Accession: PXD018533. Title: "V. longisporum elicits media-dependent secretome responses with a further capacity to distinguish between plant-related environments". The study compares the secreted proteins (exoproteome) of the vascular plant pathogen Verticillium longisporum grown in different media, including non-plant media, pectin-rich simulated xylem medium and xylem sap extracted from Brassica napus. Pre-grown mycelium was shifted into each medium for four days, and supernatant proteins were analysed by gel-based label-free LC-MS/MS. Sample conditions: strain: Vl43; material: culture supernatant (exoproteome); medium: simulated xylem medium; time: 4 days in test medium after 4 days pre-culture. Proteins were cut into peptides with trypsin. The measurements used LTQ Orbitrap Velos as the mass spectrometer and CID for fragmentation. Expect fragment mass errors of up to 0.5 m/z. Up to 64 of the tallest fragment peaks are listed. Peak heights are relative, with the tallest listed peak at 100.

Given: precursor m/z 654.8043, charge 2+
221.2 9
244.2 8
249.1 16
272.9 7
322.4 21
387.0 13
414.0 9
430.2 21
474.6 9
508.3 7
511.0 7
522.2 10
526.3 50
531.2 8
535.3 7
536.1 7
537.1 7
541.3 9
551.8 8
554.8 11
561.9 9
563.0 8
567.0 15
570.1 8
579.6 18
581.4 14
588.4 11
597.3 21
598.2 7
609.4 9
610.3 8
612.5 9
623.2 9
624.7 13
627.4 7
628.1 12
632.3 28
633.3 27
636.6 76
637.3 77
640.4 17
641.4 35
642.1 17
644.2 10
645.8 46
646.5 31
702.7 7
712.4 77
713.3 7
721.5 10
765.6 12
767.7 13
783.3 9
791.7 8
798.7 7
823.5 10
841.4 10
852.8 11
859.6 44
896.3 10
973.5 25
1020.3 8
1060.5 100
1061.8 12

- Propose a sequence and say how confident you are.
  FTSNFADGFFR
Reliability: confident, 99%

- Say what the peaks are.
  322.4 (y2) | 526.3 (y4) | 641.4 (y5) | 712.4 (y6) | 859.6 (y7) | 973.5 (y8) | 1060.5 (y9) | 581.4 (y10++) | 249.1 (b2) | 597.3 (b5) | 783.3 (b7) | 508.3 (y4-H2O) | 221.2 (a2) | 640.4 (a6) | 645.8 (prec-H2O++) | 598.2 (b5 isotope) | 713.3 (y6 isotope)

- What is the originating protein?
  Intradiol ring-cleavage dioxygenases domain-containing protein (BN1723_003970, A0A0G4MGC0), residues 289 to 299 (other genes whose proteins hold it: 2).